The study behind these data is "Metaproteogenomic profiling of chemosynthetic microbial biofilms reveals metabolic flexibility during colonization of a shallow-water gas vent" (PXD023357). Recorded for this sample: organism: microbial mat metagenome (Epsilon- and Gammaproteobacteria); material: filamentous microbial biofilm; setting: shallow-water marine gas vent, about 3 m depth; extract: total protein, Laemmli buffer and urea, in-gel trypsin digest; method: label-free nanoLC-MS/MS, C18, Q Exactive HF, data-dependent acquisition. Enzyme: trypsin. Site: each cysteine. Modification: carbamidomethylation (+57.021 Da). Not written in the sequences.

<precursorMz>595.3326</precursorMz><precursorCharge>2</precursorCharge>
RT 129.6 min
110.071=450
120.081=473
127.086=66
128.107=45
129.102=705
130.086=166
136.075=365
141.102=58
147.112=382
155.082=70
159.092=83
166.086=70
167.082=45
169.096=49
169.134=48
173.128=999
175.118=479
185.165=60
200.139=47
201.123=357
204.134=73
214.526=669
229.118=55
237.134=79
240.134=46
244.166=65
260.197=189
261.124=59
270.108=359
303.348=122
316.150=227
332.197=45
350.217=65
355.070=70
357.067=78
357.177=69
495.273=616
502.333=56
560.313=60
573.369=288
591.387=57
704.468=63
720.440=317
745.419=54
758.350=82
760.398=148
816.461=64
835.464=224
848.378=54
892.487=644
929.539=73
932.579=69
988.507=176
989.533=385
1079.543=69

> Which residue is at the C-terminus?
R (arginine).

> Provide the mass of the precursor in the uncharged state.
1188.651 Da = 2 × (m/z − 1.00728).

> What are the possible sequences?
LSPGDFATIIR
Estimated probability: 99%

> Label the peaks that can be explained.
173.13 a2 | 892.49 y8 | 495.27 y9++ | 175.12 y1 | 120.08 imm(F) | 989.53 y9 | 270.11 PGD internal | 201.12 b2 | 720.44 y6 | 573.37 y5 | 835.46 y7 | 155.08 PG internal | 127.09 PG-CO internal | 502.33 y4
Looks chimeric with: KQDIIFAILK, charge 2, m/z 594.87; its peaks: 147.11 y1 | 260.20 y2 | 591.39 y5 | 704.47 y6 | 745.42 b6 | 816.46 b7 | 929.54 b8 | 932.58 y8